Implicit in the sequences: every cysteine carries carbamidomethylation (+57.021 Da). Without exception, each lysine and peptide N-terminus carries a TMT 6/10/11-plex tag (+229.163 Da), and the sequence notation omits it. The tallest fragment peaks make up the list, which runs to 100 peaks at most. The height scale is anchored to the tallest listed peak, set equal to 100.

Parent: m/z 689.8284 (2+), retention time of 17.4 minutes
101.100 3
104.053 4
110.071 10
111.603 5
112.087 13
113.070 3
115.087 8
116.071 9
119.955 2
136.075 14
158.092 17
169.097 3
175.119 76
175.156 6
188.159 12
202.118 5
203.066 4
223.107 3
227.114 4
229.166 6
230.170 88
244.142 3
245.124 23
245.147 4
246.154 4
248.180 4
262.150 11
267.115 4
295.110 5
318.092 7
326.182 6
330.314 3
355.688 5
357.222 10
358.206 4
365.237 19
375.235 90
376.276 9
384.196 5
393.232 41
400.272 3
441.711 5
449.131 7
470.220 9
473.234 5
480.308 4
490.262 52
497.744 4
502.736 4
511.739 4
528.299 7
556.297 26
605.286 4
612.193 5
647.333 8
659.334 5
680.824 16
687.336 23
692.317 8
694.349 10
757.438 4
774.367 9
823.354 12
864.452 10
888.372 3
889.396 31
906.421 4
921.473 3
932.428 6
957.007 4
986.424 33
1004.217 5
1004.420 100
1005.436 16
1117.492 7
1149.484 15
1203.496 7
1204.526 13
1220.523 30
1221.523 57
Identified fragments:
mz,ion
175.119,y1
262.150,y2
375.235,y3
490.262,y4
605.286,y5
692.317,y6
823.354,y7
986.424,y8
393.232,b1
556.297,b2
687.336,b3
774.367,b4
889.396,b5
1004.420,b6
1117.492,b7
1204.526,b8
158.092,y1-17
244.142,y2-18
245.124,y2-17
357.222,y3-18
358.206,y3-17
473.234,y4-17
365.237,a1
528.299,a2
659.334,a3
680.824,prec-18^2
203.066,int. SD
267.115,int. YM-28
295.110,int. YM
318.092,int. SDD
449.131,int. MSDD
104.053,immonium M
112.087,immonium R-17
136.075,immonium Y
230.170,tag ion
Plausible peptides: {"YYMSDDISR": "firm, 99%"}
Calculated monoisotopic mass: 1377.6438 Da | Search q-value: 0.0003 | Neutral mass: 1377.642 Da | Order not fixed by the main ion series: none

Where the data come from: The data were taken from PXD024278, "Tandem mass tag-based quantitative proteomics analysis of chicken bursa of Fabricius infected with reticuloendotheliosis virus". The specimen is from Gallus gallus. The study examines how reticuloendotheliosis virus infection changes the proteome of the chicken bursa of Fabricius over time. Uninfected control chickens were compared with chickens 7, 14, 21 and 28 days after intraperitoneal infection, three chickens per group, using TMT labelling with all groups pooled in each multiplexed set. Sample details: strain: specific-pathogen-free chicken; material: bursa of Fabricius; fraction: 5. Protein cleavage by trypsin. The instrument in this experiment was Q Exactive Plus; ions were fragmented by HCD.